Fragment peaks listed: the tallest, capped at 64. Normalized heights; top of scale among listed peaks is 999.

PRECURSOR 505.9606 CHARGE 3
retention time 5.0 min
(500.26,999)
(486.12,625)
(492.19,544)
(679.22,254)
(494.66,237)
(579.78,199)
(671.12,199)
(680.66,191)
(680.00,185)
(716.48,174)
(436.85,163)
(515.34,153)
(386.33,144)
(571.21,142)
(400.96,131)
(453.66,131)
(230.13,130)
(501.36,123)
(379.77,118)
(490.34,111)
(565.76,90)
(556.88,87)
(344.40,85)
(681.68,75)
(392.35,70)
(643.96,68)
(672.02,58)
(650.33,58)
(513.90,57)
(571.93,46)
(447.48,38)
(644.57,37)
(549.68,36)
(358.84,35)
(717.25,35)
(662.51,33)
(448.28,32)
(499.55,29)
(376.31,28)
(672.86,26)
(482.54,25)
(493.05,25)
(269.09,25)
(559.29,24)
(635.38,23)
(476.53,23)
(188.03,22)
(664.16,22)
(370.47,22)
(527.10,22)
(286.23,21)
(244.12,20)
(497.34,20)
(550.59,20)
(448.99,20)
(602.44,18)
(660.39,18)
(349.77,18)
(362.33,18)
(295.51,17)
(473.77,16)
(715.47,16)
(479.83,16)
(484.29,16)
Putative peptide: [TMT6plex]-REERPENK[TMT6plex] - 95%
Modified residues: a TMT 6/10/11-plex tag on the N-terminus and a TMT 6/10/11-plex tag on K8
Formula: C58[13C]8H112N18[15N]2O20
Calculated monoisotopic mass: 1514.8571 Da
Precursor mass error: +1.9 ppm
Explained intensity: 37%
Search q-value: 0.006
Order not fixed by the main ion series: P5-E6
Fragment ions:
(500.26,999) (p-H2O^3)
(486.12,625) (n/a)
(492.19,544) (n/a)
(679.22,254) (n/a)
(494.66,237) (n/a)
(579.78,199) (n/a)
(671.12,199) (n/a)
(680.66,191) (n/a)
(680.00,185) (n/a)
(716.48,174) (y4)
(436.85,163) (y5^2)
(515.34,153) (b2)
(386.33,144) (b1)
(571.21,142) (b7^2)
(400.96,131) (b4^2)
(453.66,131) (n/a)
(230.13,130) (n/a)
(501.36,123) (n/a)
(379.77,118) (n/a)
(490.34,111) (y2)
(565.76,90) (y7^2)
(556.88,87) (y7-H2O^2)
(344.40,85) (n/a)
(681.68,75) (n/a)
(392.35,70) (n/a)
(643.96,68) (n/a)
(672.02,58) (n/a)
(650.33,58) (n/a)
(513.90,57) (b6^2)
(571.93,46) (n/a)
(447.48,38) (n/a)
(644.57,37) (b3)
(549.68,36) (n/a)
(358.84,35) (y4^2)
(717.25,35) (n/a)
(662.51,33) (n/a)
(448.28,32) (n/a)
(499.55,29) (n/a)
(376.31,28) (y1)
(672.86,26) (n/a)
(482.54,25) (n/a)
(493.05,25) (n/a)
(269.09,25) (n/a)
(559.29,24) (n/a)
(635.38,23) (n/a)
(476.53,23) (n/a)
(188.03,22) (n/a)
(664.16,22) (n/a)
(370.47,22) (n/a)
(527.10,22) (n/a)
(286.23,21) (n/a)
(244.12,20) (n/a)
(497.34,20) (b2-H2O)
(550.59,20) (n/a)
(448.99,20) (n/a)
(602.44,18) (n/a)
(660.39,18) (n/a)
(349.77,18) (n/a)
(362.33,18) (n/a)
(295.51,17) (n/a)
(473.77,16) (n/a)
(715.47,16) (n/a)
(479.83,16) (n/a)
(484.29,16) (n/a)

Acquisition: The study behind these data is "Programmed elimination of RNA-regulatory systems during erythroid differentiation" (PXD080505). Organisms in this study: Homo sapiens and Mus musculus. Sorted reticulocytes lysed in urea, reduced/alkylated, chloroform-methanol precipitated, Trypsin/LysC digested, TMT labeled, pooled, basic pH reversed-phase fractionated (12 fractions), nanoLC on Accucore C18, Orbitrap Lumos/Ascend with FAIMS in SPS-MS3 mode. The sample: material: sorted blood reticulocytes; method: TMT multiplexed, SPS-MS3 with FAIMS; fraction: BPRP fraction 07. The peptides result from digestion with trypsin. The technique used to fragment the peptides was CID. The fragment scans are low resolution (about ±0.5 m/z).